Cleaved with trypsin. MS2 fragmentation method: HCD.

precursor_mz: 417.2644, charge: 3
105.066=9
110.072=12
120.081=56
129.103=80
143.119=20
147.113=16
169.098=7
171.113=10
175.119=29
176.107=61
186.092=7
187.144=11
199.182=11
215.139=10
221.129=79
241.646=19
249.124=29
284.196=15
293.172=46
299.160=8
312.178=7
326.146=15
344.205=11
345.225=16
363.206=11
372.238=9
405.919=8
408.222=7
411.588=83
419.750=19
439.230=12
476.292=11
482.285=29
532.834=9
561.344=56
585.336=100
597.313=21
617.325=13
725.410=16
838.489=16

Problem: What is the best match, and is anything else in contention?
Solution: KGLILKDHGIR
Certainty: near certain, 99%

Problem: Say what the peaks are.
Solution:
- 411.59: parent-NH3³⁺
- 561.34: y10²⁺
- 175.12: y1
- 482.29: y4
- 597.31: y5
- 241.65: y4²⁺
- 419.75: y7²⁺
- 725.41: y6
- 345.23: y3
- 838.49: y7
- 284.20: int(GLI)
- 110.07: imm. H
- 363.21: y6²⁺
- 476.29: y8²⁺
- 532.83: y9²⁺
- 299.16: y5²⁺
- 169.10: b2-NH3